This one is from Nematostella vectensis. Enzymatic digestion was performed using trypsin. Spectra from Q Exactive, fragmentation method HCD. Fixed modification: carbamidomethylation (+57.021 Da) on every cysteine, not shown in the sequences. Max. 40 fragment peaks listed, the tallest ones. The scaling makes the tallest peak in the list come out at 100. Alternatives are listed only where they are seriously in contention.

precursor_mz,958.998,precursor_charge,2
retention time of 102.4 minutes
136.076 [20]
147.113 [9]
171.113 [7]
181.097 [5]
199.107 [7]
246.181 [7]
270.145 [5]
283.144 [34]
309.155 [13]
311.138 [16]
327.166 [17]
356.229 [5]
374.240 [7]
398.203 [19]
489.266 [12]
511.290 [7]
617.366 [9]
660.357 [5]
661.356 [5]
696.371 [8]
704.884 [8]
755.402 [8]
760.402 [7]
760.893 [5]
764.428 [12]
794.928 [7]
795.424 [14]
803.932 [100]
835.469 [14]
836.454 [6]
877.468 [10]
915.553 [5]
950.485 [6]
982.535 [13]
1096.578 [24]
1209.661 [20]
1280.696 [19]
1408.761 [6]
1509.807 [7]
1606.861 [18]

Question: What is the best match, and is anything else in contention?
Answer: YFPTQALNFAFKDQVK - 0.99

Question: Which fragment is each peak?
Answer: 803.93 = y14^2, 283.14 = a2, 1096.58 = y9, 136.08 = Imm-Y, 1209.66 = y10, 1280.70 = y11, 398.20 = int PTQA, 1606.86 = y14, 327.17 = int PTQ, 311.14 = b2, 795.42 = y14-NH3^2, 835.47 = y7, 309.16 = int PTQ-H2O, 982.54 = y8, 489.27 = y4, 764.43 = y6, 877.47 = y15^2, 617.37 = y5, 147.11 = y1, 696.37 = y12-NH3^2, 704.88 = y12^2, 755.40 = y13^2, 199.11 = int PT, 374.24 = y3, 171.11 = int PT-CO, 246.18 = y2, 511.29 = int PTQAL, 794.93 = y14-H2O^2, 1509.81 = y13, 950.49 = precursor-NH3^2, 1408.76 = y12, 181.10 = int PT-H2O, 356.23 = y3-H2O

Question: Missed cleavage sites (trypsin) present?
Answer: 1 left uncut: after K12.